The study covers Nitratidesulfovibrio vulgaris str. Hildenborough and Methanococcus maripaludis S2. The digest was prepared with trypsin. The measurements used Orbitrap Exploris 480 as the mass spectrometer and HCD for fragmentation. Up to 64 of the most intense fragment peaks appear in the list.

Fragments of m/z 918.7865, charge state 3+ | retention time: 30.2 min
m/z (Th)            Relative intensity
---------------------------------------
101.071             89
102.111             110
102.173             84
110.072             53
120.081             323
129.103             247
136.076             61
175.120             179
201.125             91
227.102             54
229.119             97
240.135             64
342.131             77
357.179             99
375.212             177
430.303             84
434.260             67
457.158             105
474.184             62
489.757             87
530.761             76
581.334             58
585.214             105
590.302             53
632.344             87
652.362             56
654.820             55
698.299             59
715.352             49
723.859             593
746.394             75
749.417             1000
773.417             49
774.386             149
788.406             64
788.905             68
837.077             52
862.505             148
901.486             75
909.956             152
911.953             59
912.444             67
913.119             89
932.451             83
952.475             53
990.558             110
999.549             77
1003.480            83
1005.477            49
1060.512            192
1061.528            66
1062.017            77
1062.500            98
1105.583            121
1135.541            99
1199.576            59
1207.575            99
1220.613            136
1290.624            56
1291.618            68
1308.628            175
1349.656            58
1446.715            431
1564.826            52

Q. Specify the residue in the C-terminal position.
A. Arginine (R).

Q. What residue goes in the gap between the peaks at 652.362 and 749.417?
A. They sit 97.055 apart, and that matches proline (P) (residue mass 97.053).

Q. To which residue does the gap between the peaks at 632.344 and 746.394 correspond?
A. A gap of 114.050 fits asparagine (N), residue mass 114.043.

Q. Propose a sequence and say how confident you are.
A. VEQKFNADAGFTPEDDQLPAFMKR (confidence 0.99)

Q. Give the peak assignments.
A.
ion	m/z
imm. Q	101.07
imm. F	120.08
y1	175.12
a2	201.13
PE internal	227.10
b2	229.12
PED internal	342.13
b3	357.18
y6²⁺	375.21
y3	434.26
PEDD internal	457.16
b10²⁺	530.76
y4	581.33
PEDDQ internal	585.21
b5	632.34
y5	652.36
b12²⁺	654.82
PEDDQL internal	698.30
y12-NH3²⁺	715.35
y12²⁺	723.86
b6	746.39
y6	749.42
y13²⁺	774.39
y7	862.51
y16²⁺	911.95
prec-NH3³⁺	913.12
b8	932.45
y8	990.56
b9	1003.48
b10	1060.51
y19²⁺	1062.02
y9	1105.58
y20²⁺	1135.54
y21²⁺	1199.58
b11	1207.58
y10	1220.61
b23²⁺	1290.62
b12-NH3	1291.62
b12	1308.63
y11	1349.66
y12	1446.72